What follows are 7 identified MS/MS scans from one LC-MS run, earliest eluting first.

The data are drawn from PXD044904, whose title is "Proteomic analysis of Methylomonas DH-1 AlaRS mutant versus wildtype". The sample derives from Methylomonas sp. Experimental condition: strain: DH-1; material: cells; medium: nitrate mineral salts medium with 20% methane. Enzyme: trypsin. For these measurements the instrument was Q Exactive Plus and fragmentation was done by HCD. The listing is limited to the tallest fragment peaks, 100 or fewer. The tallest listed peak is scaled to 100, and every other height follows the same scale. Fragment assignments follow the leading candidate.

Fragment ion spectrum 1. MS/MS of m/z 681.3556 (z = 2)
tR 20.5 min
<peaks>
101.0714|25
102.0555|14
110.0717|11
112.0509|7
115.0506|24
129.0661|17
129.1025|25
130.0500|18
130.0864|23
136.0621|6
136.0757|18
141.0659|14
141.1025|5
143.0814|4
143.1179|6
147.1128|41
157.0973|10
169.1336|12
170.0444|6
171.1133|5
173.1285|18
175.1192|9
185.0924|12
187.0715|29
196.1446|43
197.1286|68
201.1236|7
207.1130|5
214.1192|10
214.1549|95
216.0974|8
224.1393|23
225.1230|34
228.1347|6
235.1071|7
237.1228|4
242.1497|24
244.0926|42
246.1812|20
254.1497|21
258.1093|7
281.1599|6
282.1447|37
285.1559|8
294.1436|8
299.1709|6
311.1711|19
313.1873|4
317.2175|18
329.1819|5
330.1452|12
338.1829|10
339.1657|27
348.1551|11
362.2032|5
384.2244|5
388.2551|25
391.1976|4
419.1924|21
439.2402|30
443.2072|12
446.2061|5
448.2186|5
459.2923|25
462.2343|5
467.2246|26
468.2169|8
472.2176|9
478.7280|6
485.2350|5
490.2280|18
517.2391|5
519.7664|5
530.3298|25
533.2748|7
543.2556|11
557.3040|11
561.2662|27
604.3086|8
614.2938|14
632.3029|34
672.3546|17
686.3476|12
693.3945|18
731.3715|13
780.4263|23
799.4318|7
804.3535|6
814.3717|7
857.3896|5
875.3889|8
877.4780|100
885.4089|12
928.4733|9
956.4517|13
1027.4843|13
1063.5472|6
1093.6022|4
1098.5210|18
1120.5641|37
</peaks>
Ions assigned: 101.07 = a1+, 102.06 = imm E, 115.05 = int. GG, 129.10 = y1-H2O+, 130.09 = y1-NH3+, 136.08 = imm Y, 143.08 = int. AA, 143.12 = int. LG-CO, 147.11 = y1+, 157.10 = int. PS-CO, 171.11 = int. LG, 185.09 = int. PS, 187.07 = int. GE, 207.11 = int. YA-CO, 214.12 = int. AAA, 214.15 = a2+, 224.14 = b2-H2O+, 225.12 = b2-NH3+, 228.13 = int. LGG, 235.11 = int. YA, 242.15 = b2+, 244.09 = int. GGE, 246.18 = y2+, 281.16 = b3-H2O+, 282.14 = b3-NH3+, 285.16 = int. AAAA, 299.17 = b3+, 313.19 = int. AAAV, 317.22 = y3+, 330.15 = int. PSY-H2O, 338.18 = b4-H2O+, 339.17 = b4-NH3+, 348.16 = int. PSY, 388.26 = y4+, 419.19 = int. PSYA, 439.24 = y9++, 459.29 = y5+, 467.22 = b5-H2O+, 485.24 = b5+, 490.23 = int. PSYAA, 530.33 = y6+, 561.27 = int. PSYAAA, 672.35 = prec-H2O++, 693.39 = y7+, 780.43 = y8+, 814.37 = b8-H2O+, 877.48 = y9+, 885.41 = b9-H2O+, 956.45 = b10-H2O+, 1027.48 = b11-H2O+, 1063.55 = y11+, 1098.52 = b12-H2O+, 1120.56 = y12+
Putative IDs:
* QLGGEPSYAAAAVK	0.99
Error: -1.5 ppm
Backbone bonds with an ion: 11 of 13
Order not shown by the fragments: Q1-L2, G4-E5

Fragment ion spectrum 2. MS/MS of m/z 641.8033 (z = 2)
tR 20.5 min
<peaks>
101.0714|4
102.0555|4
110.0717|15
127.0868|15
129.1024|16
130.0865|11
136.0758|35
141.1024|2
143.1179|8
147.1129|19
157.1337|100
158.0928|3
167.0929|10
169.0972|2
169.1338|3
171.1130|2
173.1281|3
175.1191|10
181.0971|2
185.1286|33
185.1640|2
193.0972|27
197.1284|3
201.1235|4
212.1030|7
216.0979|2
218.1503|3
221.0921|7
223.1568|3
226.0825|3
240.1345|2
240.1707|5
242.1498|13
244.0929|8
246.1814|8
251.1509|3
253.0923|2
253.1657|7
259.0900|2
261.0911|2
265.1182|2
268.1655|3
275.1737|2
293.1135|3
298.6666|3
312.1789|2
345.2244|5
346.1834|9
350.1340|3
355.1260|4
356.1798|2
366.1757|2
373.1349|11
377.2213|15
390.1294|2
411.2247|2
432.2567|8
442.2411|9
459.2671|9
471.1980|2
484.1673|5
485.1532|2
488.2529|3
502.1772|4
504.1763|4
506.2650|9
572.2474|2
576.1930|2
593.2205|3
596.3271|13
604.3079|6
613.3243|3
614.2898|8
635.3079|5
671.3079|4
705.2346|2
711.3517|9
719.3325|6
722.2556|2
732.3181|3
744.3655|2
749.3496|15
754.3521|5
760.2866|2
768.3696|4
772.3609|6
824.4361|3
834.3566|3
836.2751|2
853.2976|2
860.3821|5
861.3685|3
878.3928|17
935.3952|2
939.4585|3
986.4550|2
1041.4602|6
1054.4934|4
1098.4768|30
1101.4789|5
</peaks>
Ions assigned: 102.06 = imm E, 129.10 = y1-H2O+, 130.09 = y1-NH3+, 136.08 = imm Y, 143.12 = int. LG-CO, 147.11 = y1+, 157.13 = a2+, 171.11 = int. LG, 185.13 = b2+, 193.10 = int. GY-CO, 216.10 = int. EN-CO, 221.09 = int. GY, 226.08 = int. EN-H2O, 242.15 = b3+, 244.09 = int. EN, 246.18 = y2+, 261.09 = int. EM, 265.12 = int. YE-CO, 293.11 = int. YE, 350.13 = int. GYE, 355.13 = int. ENE-H2O, 366.18 = y6-H2O++, 373.13 = int. ENE, 377.22 = y3+, 488.25 = y4-H2O+, 502.18 = int. ENEE, 504.18 = int. NEEM, 506.27 = y4+, 635.31 = y5+, 732.32 = y6-NH3+, 749.35 = y6+, 860.38 = y7-H2O+, 861.37 = y7-NH3+, 878.39 = y7+, 1041.46 = y8+, 1098.48 = y9+
Putative IDs:
* ALGYENEEMVK	0.99
Error: +0.7 ppm
Backbone bonds with an ion: 9 of 10
Order not shown by the fragments: A1-L2

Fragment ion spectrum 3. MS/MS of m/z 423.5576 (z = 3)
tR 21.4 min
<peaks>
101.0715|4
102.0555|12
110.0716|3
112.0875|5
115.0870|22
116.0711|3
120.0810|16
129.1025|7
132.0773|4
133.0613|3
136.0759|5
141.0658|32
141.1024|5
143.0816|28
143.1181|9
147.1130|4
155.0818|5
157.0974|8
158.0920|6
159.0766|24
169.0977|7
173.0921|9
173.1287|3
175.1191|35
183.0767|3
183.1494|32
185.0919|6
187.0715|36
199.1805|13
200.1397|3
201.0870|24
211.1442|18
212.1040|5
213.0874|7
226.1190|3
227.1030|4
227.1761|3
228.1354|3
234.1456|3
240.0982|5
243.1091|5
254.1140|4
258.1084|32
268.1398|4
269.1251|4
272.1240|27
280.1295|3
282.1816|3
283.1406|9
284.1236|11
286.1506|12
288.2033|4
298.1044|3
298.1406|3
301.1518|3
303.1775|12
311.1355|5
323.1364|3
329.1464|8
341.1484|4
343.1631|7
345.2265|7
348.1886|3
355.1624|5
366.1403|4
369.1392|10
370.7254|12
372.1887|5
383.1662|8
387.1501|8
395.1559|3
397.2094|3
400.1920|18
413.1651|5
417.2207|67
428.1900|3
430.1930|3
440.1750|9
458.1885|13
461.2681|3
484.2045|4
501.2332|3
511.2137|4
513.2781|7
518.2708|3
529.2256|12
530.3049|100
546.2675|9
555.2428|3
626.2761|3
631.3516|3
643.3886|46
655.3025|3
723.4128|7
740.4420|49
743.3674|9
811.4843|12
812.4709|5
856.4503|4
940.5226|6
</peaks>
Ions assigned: 101.07 = imm Q, 102.06 = imm E, 112.09 = imm R-NH3, 115.09 = int. AA-CO, 141.10 = int. AP-CO, 143.08 = int. AA, 158.09 = y1-NH3+, 159.08 = a2+, 169.10 = int. AP, 173.09 = int. AE-CO, 175.12 = y1+, 183.08 = int. AE-H2O, 183.15 = int. PL-CO, 187.07 = b2+, 199.18 = int. LL-CO, 200.14 = int. LN-CO, 201.09 = int. AE, 211.14 = int. PL, 227.18 = int. LL, 228.14 = int. LN, 240.10 = b3-H2O+, 243.11 = int. NQ, 254.11 = int. AAE-H2O, 258.11 = b3+, 272.12 = int. AAE, 280.13 = int. EAP-H2O, 282.18 = int. APL, 286.15 = y2-NH3+, 298.14 = int. EAP, 301.15 = a4+, 303.18 = y2+, 311.14 = b4-H2O+, 329.15 = b4+, 343.16 = int. AAEA, 370.73 = y6++, 387.15 = int. DAAE, 400.19 = y3-NH3+, 417.22 = y3+, 430.19 = a5+, 440.18 = b5-H2O+, 458.19 = b5+, 501.23 = a6+, 511.21 = b6-H2O+, 513.28 = y4-NH3+, 529.23 = b6+, 530.30 = y4+, 626.28 = b7+, 643.39 = y5+, 723.41 = y6-NH3+, 740.44 = y6+, 811.48 = y7+, 940.52 = y8+
Putative IDs:
* ADAAEAPLLNQR	0.99
Error: -0.9 ppm
Backbone bonds with an ion: 10 of 11
Order not shown by the fragments: A1-D2

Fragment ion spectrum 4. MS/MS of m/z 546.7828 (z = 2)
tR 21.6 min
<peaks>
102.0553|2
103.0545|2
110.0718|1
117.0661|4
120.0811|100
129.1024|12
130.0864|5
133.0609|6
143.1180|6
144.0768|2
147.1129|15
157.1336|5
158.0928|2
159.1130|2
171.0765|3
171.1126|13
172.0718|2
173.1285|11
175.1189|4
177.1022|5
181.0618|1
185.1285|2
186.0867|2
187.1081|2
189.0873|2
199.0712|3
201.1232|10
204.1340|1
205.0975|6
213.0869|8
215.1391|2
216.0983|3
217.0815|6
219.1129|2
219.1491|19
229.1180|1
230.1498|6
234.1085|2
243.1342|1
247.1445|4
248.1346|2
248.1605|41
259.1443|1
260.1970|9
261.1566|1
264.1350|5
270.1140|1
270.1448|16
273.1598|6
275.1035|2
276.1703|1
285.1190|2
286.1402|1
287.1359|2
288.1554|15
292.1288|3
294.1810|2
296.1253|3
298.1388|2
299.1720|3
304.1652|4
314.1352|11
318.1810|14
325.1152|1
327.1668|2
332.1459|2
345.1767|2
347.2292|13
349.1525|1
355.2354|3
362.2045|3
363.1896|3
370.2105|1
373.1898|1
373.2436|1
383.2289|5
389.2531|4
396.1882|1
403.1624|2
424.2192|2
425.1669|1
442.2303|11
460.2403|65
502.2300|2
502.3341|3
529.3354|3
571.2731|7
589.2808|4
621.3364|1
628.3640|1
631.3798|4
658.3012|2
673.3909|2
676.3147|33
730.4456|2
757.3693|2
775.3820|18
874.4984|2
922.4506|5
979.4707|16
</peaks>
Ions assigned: 102.06 = imm E, 120.08 = imm F, 129.10 = y1-H2O+, 130.09 = y1-NH3+, 143.12 = a2+, 147.11 = y1+, 159.11 = int. VS-CO, 171.11 = b2+, 177.10 = int. GF-CO, 187.11 = int. VS, 189.09 = int. SE-CO, 199.07 = int. SE-H2O, 205.10 = int. GF, 213.09 = int. PD, 217.08 = int. SE, 219.15 = int. FV-CO, 230.15 = y2-H2O+, 247.14 = int. FV, 248.16 = y2+, 286.14 = y5-H2O++, 296.13 = int. SEP-H2O, 304.17 = int. GFV, 314.14 = int. SEP, 318.18 = b3+, 345.18 = y3-H2O+, 363.19 = y3+, 442.23 = y4-H2O+, 460.24 = y4+, 571.27 = y5-H2O+, 589.28 = y5+, 658.30 = y6-H2O+, 676.31 = y6+, 757.37 = y7-H2O+, 775.38 = y7+, 922.45 = y8+, 979.47 = y9+
Putative IDs:
* IGFVSEPDTK	0.99
Error: +1.1 ppm
Backbone bonds with an ion: 9 of 9
Order not shown by the fragments: none

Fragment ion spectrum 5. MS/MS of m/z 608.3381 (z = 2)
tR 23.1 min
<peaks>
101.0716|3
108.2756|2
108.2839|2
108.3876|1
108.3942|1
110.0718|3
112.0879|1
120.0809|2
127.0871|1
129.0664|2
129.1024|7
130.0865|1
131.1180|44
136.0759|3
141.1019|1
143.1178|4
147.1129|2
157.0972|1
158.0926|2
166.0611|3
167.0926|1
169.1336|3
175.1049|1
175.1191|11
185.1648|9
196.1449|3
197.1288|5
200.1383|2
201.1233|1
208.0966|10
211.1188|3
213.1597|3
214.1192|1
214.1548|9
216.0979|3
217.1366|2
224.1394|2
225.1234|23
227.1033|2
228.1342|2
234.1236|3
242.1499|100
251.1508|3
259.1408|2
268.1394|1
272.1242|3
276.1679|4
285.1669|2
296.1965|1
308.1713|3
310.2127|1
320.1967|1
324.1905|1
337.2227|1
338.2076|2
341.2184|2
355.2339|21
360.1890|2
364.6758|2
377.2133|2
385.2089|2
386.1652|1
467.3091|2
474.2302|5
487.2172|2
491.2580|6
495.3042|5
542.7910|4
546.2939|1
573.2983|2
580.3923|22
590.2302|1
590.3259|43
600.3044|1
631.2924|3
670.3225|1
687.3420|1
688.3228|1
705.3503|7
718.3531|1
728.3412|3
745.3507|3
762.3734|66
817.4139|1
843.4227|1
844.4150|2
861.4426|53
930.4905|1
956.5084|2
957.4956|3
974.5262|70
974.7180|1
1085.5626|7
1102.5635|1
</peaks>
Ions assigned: 101.07 = imm Q, 112.09 = imm R-NH3, 129.10 = int. VG-CO, 157.10 = int. VG, 158.09 = y1-NH3+, 175.12 = y1+, 185.16 = int. LV-CO, 213.16 = int. LV, 214.12 = int. VN, 214.15 = a2+, 216.10 = int. NT, 224.14 = b2-H2O+, 225.12 = b2-NH3+, 242.15 = b2+, 259.14 = y2-NH3+, 272.12 = int. VGD, 276.17 = y2+, 337.22 = b3-H2O+, 338.21 = b3-NH3+, 341.22 = int. QLV, 355.23 = b3+, 360.19 = y3-NH3+, 377.21 = y3+, 385.21 = int. LVGD, 386.17 = int. GDVN, 474.23 = y4-NH3+, 491.26 = y4+, 542.79 = y10-H2O++, 573.30 = y5-NH3+, 590.33 = y5+, 687.34 = y6-H2O+, 688.32 = y6-NH3+, 705.35 = y6+, 745.35 = y7-NH3+, 762.37 = y7+, 844.42 = y8-NH3+, 861.44 = y8+, 956.51 = y9-H2O+, 957.50 = y9-NH3+, 974.53 = y9+, 1085.56 = y10-NH3+
Putative IDs:
* LQLVGDVNTTR	0.99
Error: -0.2 ppm
Backbone bonds with an ion: 9 of 10
Order not shown by the fragments: L1-Q2

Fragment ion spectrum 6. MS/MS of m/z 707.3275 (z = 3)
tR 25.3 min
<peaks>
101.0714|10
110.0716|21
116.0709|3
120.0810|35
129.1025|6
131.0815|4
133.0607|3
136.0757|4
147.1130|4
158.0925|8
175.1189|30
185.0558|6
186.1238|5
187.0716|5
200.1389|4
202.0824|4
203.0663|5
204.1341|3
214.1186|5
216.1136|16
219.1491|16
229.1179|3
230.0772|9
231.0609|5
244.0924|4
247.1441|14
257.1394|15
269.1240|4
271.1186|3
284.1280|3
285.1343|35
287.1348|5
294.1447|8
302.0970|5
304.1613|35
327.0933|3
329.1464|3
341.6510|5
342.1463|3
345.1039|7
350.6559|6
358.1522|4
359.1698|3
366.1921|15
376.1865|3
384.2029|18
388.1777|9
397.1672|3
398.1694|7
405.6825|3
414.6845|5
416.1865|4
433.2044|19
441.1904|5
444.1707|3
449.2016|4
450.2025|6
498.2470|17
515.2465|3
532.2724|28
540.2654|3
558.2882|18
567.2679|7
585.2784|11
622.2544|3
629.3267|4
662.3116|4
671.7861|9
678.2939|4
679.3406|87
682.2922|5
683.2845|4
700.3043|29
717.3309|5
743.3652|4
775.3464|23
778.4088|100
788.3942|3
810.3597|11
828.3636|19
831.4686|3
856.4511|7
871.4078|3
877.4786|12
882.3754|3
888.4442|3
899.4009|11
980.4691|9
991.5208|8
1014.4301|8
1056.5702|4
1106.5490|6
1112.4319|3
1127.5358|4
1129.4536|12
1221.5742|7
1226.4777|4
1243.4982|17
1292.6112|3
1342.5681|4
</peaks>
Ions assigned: 101.07 = imm Q, 110.07 = imm H, 120.08 = imm F, 158.09 = y1-NH3+, 175.12 = y1+, 185.06 = int. SD-H2O, 186.12 = int. VN-CO, 187.07 = int. AD, 202.08 = int. NS, 203.07 = int. SD, 214.12 = int. VN, 219.15 = int. FV-CO, 229.12 = int. VE, 230.08 = int. DN, 231.06 = int. DD, 244.09 = int. DQ, 247.14 = int. FV, 257.14 = a2+, 285.13 = b2+, 287.13 = y2-NH3+, 302.10 = int. ADD, 304.16 = y2+, 329.15 = int. DNV, 341.65 = b6-H2O++, 342.15 = b6-NH3++, 345.10 = int. DDN, 350.66 = b6++, 366.19 = b3-H2O+, 376.19 = int. FVE, 384.20 = b3+, 405.68 = b7-H2O++, 414.68 = b7++, 433.20 = y3+, 444.17 = int. DDNV, 450.20 = b8++, 498.25 = b4+, 515.25 = y4-NH3+, 532.27 = y4+, 567.27 = b5-H2O+, 585.28 = b5+, 622.25 = b11++, 662.31 = y5-NH3+, 671.79 = b12++, 679.34 = y5+, 682.29 = b6-H2O+, 683.28 = b6-NH3+, 700.30 = b6+, 778.41 = y6+, 810.36 = b7-H2O+, 828.36 = b7+, 871.41 = a8+, 877.48 = y7+, 882.38 = b8-NH3+, 899.40 = b8+, 991.52 = y8+, 1014.43 = b9+, 1106.55 = y9+, 1112.43 = b10-NH3+, 1129.45 = b10+, 1221.57 = y10+, 1226.48 = b11-NH3+, 1243.50 = b11+, 1292.61 = y11+, 1342.57 = b12+
Putative IDs:
* HFVNSDQADDNVVFVEER	0.99
Error: +0.0 ppm
Backbone bonds with an ion: 16 of 17
Order not shown by the fragments: H1-F2

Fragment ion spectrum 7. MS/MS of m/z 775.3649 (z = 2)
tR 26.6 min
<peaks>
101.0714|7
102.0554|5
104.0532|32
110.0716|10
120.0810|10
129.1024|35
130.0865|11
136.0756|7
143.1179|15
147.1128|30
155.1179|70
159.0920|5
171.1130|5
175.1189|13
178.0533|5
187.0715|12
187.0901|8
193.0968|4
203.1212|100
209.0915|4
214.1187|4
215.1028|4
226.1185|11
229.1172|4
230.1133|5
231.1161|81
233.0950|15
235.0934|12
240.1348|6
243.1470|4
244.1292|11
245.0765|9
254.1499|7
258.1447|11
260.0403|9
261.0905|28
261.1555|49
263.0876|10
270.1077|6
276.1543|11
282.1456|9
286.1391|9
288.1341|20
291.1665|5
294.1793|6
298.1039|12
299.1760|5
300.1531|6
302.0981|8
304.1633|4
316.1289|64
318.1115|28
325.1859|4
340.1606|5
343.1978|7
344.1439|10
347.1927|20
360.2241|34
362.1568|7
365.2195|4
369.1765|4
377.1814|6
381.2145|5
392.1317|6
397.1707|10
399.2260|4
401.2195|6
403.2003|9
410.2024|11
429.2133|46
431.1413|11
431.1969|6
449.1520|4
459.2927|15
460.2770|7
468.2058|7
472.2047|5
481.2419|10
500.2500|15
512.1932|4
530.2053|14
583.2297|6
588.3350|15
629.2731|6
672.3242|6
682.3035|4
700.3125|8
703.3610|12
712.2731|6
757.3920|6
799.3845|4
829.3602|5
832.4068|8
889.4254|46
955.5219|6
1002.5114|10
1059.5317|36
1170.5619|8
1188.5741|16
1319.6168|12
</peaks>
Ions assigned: 102.06 = imm E, 104.05 = imm M, 129.10 = y1-H2O+, 130.09 = y1-NH3+, 143.12 = int. GL-CO, 147.11 = y1+, 171.11 = int. GL, 187.07 = int. EG, 203.12 = a2+, 214.12 = int. VN, 229.12 = int. EV, 231.12 = b2+, 233.10 = int. ME-CO, 235.09 = int. MM-CO, 243.15 = y2-H2O+, 244.13 = y2-NH3+, 245.08 = int. ED, 261.09 = int. ME, 261.16 = y2+, 263.09 = int. MM, 282.15 = int. EGL-H2O, 300.15 = int. EGL, 302.10 = int. GED, 318.11 = int. MEG, 343.20 = y3-NH3+, 344.14 = b3-H2O+, 360.22 = y3+, 362.16 = b3+, 392.13 = int. MME, 431.14 = int. GEDE, 431.20 = int. MEGL, 449.15 = int. MMEG, 459.29 = y4+, 530.21 = b5-H2O+, 588.34 = y5+, 700.31 = b7-H2O+, 703.36 = y6+, 829.36 = b8-H2O+, 832.41 = y7+, 889.43 = y8+, 1002.51 = y9+, 1059.53 = y10+, 1170.56 = y11-H2O+, 1188.57 = y11+, 1319.62 = y12+
Putative IDs:
* VMMEGLGEDEVVNK	0.99
Error: -0.7 ppm
Backbone bonds with an ion: 12 of 13
Order not shown by the fragments: V1-M2